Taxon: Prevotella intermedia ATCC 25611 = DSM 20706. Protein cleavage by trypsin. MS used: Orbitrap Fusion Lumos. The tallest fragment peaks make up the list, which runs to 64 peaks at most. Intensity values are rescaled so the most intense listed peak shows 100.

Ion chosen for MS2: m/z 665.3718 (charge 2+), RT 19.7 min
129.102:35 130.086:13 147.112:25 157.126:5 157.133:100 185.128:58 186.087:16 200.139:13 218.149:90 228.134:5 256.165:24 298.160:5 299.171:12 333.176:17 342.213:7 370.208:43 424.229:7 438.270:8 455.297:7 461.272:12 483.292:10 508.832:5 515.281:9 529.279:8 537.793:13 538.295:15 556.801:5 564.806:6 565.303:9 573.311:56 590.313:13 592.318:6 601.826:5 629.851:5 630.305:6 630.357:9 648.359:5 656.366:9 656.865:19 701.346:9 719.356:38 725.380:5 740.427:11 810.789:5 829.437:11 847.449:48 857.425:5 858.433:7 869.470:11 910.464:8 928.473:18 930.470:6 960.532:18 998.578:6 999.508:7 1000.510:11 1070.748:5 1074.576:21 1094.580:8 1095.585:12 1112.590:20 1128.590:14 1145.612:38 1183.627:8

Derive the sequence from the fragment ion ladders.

The precursor, m/z 665.3718 with charge state 2+, has neutral mass 1328.729 Da.

The y ladder begins at 19.018 (water plus a proton) and is read from the C-terminus:
y1 147.112: +128.094 = K
y2 218.149: +71.037 = A
y3 333.176: +115.027 = D
y4 461.272: +128.096 = K
y5 590.313: +129.041 = E
y6 719.356: +129.043 = E
y7 847.449: +128.093 = K
y8 960.532: +113.083 = L/I
y9 1074.576: +114.044 = N
y10 1145.612: +71.036 = A
From the last y ion to the whole peptide (MH+): 184.12 = a gap that could be A + L/I

b series | from N-terminus | start H+ (1.007):
b2 185.128: +184.121 = a gap that could be A + L/I
b3 256.165: +71.037 = A
b4 370.208: +114.043 = N
b5 483.292: +113.084 = L/I
b7 740.427: +257.135 = a gap that could be A + W, or E + K, or R + T
b8 869.470: +129.043 = E
b10 1112.590: +243.120 = a gap that could be D + K, or G + W, or R + S
b11 1183.627: +71.037 = A
MH+ - H2O - last b ion: 128.10 = K

These steps get as far as <184.121>ANLKEEKDAK, leaving the gaps open. L stands for leucine or isoleucine, which have the same mass.

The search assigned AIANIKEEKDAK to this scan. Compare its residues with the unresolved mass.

- AI: calculated 184.121, observed 184.121
Peptide mass: 1328.730 Da (calculated).

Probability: 99%
What each peak is:
y1-H2O: 129.102
y1-NH3: 130.086
y1: 147.112
a2: 157.133
b2: 185.128
int AN: 186.087
y2-H2O: 200.139
y2: 218.149
int NI: 228.134
b3: 256.165
int IAN: 299.171
y3: 333.176
a4: 342.213
b4: 370.208
y7^2: 424.229
a5: 455.297
y4: 461.272
b5: 483.292
int KEEK: 515.281
y9-NH3^2: 529.279
y9^2: 537.793
y9^2 iso1: 538.295
b10^2: 556.801
y10^2: 573.311
y5: 590.313
b11^2: 592.318
y11^2: 629.851
precursor-H2O^2: 656.366
y6-H2O: 701.346
y6: 719.356
b7: 740.427
y7-H2O: 829.437
y7: 847.449
b8: 869.470
y8: 960.532
y9: 1074.576
b10-H2O: 1094.580
b10: 1112.590
y10-NH3: 1128.590
y10: 1145.612
b11: 1183.627